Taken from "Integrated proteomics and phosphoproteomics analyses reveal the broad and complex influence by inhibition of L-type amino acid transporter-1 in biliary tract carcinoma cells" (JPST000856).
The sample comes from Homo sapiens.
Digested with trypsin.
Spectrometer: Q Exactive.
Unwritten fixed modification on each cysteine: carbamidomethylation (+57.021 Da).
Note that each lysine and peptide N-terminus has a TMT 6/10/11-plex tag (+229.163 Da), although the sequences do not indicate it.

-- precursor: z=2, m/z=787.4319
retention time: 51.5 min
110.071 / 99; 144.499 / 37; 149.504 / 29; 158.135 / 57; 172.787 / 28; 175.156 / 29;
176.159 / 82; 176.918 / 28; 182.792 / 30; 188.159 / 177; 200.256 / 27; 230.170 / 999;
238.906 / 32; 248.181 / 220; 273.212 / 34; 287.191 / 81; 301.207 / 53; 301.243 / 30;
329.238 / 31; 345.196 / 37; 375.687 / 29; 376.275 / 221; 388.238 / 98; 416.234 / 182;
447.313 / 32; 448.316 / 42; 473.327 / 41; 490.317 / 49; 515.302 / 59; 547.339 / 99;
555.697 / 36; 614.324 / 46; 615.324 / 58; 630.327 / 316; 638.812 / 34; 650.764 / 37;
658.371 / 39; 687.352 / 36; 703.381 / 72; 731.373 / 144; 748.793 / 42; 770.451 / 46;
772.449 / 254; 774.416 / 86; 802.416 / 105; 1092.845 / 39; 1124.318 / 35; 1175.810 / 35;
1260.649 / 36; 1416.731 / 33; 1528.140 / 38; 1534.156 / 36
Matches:
1. GEVDTAPQGNK, high
Modifications: only the fixed ones | Monoisotopic mass: 1572.8513 Da | Matched intensity: 61% | Cleavages seen: 9 of 10 | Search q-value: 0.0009 | From protein: DNA-binding protein RFX5 (RFX5, P48382) | Position in protein: 583-593 | Order not shown by the fragments: P7-Q8
Identified fragments: 230.170 (tag ion); 287.191 (b1); 376.275 (y1); 388.238 (a2); 416.234 (b2); 490.317 (y2); 515.302 (b3); 547.339 (y3); 630.327 (b4); 658.371 (y4-NH3); 703.381 (a5); 731.373 (b5); 772.449 (y5); 774.416 (a6); 802.416 (b6)